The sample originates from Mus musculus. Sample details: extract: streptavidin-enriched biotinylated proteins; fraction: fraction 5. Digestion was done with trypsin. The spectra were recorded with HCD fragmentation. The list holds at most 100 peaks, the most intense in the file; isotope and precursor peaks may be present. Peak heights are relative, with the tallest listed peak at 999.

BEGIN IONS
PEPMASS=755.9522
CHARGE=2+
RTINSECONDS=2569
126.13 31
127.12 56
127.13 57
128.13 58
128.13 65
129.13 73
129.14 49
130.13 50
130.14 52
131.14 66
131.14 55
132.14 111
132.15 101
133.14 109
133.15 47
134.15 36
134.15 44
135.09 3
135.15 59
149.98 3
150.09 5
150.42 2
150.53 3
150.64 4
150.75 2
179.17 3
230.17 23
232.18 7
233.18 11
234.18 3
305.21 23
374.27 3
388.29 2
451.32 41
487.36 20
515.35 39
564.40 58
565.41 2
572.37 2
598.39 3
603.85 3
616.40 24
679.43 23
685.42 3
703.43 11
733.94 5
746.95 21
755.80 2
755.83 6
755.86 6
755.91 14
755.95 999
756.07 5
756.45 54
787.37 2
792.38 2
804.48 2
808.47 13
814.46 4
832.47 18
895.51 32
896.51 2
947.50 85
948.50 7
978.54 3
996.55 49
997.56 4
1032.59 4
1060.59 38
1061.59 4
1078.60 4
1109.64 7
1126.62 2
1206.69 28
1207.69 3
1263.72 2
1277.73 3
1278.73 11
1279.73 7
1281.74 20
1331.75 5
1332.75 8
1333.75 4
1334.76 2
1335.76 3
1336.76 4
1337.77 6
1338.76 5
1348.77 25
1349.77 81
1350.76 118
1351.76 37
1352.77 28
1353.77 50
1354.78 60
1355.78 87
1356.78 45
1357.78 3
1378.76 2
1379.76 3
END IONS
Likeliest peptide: [TMTpro]-PITSEDIK[TMTpro], probability 0.99
Mods: a TMTpro tag on the N-terminus and a TMTpro tag on K8
Chemical formula: C55[13C]14H117N11[15N]4O21
Monoisotopic mass: 1509.8900 Da
Backbone bonds with an ion: 7 of 7
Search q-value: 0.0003
Ions assigned: reporter at 126.13, reporter at 127.12, reporter at 127.13, reporter at 128.13, reporter at 128.13, reporter at 129.13, reporter at 129.14, reporter at 130.13, reporter at 130.14, reporter at 131.14, reporter at 131.14, reporter at 132.14, reporter at 132.15, reporter at 133.14, reporter at 133.15, reporter at 134.15, reporter at 134.15, reporter at 135.15, intact tag at 305.21, a1 at 374.27, y1 at 451.32, a2 at 487.36, b2 at 515.35, y2 at 564.40, y2 iso1 at 565.41, b3-H2O at 598.39, b3 at 616.40, y3 at 679.43, b4-H2O at 685.42, b4 at 703.43, precursor-H2O(2+) at 746.95, precursor(2+) at 755.95, precursor(2+) iso1 at 756.45, a5 at 804.48, y4 at 808.47, b5-H2O at 814.46, b5 at 832.47, y5 at 895.51, y5 iso1 at 896.51, b6 at 947.50, b6 iso1 at 948.50, y6-H2O at 978.54, y6 at 996.55, y6 iso1 at 997.56, a7 at 1032.59, b7 at 1060.59, b7 iso1 at 1061.59, y7 at 1109.64